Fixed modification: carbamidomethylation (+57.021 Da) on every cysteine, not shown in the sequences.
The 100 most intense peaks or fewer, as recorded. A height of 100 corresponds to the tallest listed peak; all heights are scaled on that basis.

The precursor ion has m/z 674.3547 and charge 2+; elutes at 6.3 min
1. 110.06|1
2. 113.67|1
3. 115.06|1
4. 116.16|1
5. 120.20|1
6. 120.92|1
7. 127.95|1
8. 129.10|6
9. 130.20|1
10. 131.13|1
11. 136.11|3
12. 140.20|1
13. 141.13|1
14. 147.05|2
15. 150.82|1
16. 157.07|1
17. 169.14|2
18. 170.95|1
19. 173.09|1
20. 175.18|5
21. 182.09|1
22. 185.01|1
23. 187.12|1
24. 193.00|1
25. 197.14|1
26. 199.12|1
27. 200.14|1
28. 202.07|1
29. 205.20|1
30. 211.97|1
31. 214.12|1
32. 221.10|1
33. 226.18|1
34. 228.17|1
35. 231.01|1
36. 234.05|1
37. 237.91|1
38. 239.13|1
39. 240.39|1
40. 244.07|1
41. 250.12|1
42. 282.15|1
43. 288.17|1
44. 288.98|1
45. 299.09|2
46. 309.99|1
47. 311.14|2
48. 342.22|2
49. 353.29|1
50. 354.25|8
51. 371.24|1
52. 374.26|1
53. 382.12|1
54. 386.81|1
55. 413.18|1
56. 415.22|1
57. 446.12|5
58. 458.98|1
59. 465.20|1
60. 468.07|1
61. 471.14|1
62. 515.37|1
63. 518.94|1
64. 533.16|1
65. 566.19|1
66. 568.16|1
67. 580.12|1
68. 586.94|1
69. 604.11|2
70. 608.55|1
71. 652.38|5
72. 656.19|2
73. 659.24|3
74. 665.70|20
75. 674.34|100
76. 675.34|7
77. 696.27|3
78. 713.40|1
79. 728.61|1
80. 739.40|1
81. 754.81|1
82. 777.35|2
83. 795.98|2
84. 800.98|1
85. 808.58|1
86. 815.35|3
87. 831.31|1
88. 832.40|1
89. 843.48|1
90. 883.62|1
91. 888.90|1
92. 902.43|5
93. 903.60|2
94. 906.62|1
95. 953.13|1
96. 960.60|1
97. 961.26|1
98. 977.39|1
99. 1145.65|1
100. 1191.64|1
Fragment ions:
- 175.18: y1
- 371.24: y3
- 652.38: y6
- 815.35: y7
- 902.43: y8
- 1191.64: y11
- 244.07: b2
- 446.12: b4
- 533.16: b5
- 696.27: b6
- 977.39: b9
- 157.07: y1-H2O
- 354.25: y3-NH3
- 226.18: b2-H2O
- 129.10: a1
- 665.70: precursor-H2O++
- 136.11: Y immonium
- 903.60: y8 iso1
ID: RSSDSYPLAPVR
Match confidence: 99%
Modifications: none
Precursor mass error: +0.4 ppm
Observed mass: 1346.695 Da
Order not fixed by the main ion series: S3-D4, P7-A9, P10-V11

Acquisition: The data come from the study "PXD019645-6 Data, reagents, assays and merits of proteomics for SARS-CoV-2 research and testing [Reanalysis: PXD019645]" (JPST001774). Cleavage enzyme: trypsin. The instrument in this experiment was Orbitrap Fusion Lumos. Fragment masses are of low resolution, good to about 0.5 m/z.